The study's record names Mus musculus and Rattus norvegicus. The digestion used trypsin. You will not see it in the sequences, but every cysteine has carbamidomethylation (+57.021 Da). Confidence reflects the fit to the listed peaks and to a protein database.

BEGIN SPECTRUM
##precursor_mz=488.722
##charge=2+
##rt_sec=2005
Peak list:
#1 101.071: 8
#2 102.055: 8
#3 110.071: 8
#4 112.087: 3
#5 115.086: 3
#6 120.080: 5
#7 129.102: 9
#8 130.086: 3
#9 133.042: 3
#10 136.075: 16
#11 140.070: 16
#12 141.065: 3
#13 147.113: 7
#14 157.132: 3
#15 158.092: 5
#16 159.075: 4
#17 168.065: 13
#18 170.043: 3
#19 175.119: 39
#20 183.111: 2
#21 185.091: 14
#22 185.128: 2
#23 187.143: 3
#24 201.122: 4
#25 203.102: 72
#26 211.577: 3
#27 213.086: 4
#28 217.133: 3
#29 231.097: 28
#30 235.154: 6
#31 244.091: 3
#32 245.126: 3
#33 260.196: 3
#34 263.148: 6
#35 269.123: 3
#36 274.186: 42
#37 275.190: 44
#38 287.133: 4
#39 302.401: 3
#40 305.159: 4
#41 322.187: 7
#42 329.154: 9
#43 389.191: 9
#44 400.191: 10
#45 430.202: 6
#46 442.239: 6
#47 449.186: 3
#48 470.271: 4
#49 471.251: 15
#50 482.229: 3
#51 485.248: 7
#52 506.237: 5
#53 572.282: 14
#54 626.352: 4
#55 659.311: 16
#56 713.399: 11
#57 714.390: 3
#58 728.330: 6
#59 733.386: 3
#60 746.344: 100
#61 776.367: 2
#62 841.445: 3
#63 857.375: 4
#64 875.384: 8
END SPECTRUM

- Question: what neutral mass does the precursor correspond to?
  975.429 Da, the result of (m/z minus 1.00728) times 2.

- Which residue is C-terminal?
  Arginine, written R.

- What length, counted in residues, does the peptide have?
  Residues: 8.

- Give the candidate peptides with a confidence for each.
  TESSSYFR
Match probability: 99%

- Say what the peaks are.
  {"102.055": "imm E", "112.087": "imm R-NH3", "120.080": "imm F", "136.075": "imm Y", "158.092": "y1-NH3", "175.119": "y1", "203.102": "a2", "213.086": "b2-H2O", "231.097": "b2", "305.159": "y2-NH3", "322.187": "y2", "485.248": "y3", "572.282": "y4", "659.311": "y5", "728.330": "y6-H2O", "746.344": "y6", "857.375": "y7-H2O", "875.384": "y7"}

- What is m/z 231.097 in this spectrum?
  m/z 231.097 is due to b2, that is, the first 2 residues (TE), charge 1+.

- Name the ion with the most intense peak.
  That's y6 at m/z 746.344, in other words the last 6 residues (SSSYFR), charge 1+.